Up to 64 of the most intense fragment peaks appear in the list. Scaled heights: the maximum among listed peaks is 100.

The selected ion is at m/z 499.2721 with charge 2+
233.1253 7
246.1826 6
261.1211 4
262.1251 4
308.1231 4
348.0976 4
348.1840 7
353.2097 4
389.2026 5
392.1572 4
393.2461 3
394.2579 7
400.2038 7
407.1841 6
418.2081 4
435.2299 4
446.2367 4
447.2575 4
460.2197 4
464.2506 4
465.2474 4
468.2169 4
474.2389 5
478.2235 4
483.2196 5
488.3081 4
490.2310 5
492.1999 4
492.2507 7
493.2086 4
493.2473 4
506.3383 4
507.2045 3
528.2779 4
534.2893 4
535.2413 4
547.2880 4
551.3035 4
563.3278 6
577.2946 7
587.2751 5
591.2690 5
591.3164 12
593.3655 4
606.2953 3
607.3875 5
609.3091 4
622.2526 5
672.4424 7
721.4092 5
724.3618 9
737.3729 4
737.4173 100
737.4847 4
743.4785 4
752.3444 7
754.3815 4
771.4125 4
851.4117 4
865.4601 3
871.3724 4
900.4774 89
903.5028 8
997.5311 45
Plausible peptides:
1) PYGSSIFVK: 99%
PTMs: none
Formula: C48H72N10O13
Monoisotopic mass: 996.5280 Da
Explained intensity: 53%
Bonds covered: 6 of 8
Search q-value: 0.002
Protein: DNA-directed RNA polymerase subunit beta' (rpoC, A5FIJ4)
Residues: 1018-1026
Organism: Flavobacterium johnsoniae
Specificity: one end was not made by the enzyme
Residues the ladder does not order: G3-S4, V8-K9
Matched peaks: y7 (737.4173), y8 (900.4774), precursor (997.5311), a2 (233.1253), y2 (246.1826), b6-H2O (587.2751), y4 (506.3383), SIFV internal (447.2575), YGS internal (308.1231), y5 (593.3655), b2 (261.1211), b5 (492.1999), y3 (393.2461)

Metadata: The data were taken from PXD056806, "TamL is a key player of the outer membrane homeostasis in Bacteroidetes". Sample source (organism): Flavobacterium johnsoniae. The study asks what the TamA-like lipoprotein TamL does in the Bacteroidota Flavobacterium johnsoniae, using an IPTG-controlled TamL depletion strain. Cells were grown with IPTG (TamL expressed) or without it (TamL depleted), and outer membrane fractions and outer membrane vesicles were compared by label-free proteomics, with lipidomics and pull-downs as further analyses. Sample details: medium: CYE medium. Proteins were subjected to digestion with trypsin. Measurements were performed with timsTOF Pro as the instrument.